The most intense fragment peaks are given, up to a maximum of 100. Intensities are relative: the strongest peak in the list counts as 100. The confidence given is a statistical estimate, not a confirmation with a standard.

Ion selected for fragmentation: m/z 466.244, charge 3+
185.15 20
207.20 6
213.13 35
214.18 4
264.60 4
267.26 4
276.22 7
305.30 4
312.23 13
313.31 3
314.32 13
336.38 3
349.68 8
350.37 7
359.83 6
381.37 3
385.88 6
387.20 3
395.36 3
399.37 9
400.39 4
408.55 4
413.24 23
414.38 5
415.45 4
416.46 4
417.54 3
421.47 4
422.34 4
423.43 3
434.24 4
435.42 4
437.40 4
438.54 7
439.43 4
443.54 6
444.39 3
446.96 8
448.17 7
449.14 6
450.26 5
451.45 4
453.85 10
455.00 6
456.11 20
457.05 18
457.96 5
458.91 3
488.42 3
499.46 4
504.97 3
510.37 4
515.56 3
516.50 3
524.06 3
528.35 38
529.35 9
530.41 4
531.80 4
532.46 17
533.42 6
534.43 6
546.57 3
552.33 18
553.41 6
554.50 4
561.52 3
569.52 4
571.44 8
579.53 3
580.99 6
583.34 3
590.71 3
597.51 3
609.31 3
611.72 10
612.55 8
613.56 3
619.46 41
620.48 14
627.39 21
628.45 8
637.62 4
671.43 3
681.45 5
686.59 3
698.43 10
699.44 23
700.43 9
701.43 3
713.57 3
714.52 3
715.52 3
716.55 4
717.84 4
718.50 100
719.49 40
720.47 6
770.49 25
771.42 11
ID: (+26)-PLLDSFAVDHTR, probability 90%
Modifications: an acetaldehyde adduct on the N-terminus
Theoretical neutral mass: 1395.7147 Da
Matched intensity: 27%
Backbone bonds with an ion: 6 of 11
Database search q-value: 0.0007
Order taken from the database: P1-S5, T11-R12
Fragment annotation: y2 = 276.22; y3 = 413.24; y4 = 528.35; y5 = 627.39; y5++ = 314.32; y6 = 698.43; y6++ = 349.68; b5 = 552.33; b6 = 699.44; b7 = 770.49; y3 isotope = 414.38; y4 isotope = 529.35; b5 isotope = 553.41; y5 isotope = 628.45; b6 isotope = 700.43; b7 isotope = 771.42

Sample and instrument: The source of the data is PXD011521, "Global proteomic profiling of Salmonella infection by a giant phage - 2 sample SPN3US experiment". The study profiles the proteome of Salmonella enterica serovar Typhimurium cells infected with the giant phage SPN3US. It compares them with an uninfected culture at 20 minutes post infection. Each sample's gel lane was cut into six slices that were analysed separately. The protein sample was treated with trypsin for digestion. Data acquired on LTQ Orbitrap Velos. Fragment masses are of low resolution, good to about 0.5 m/z.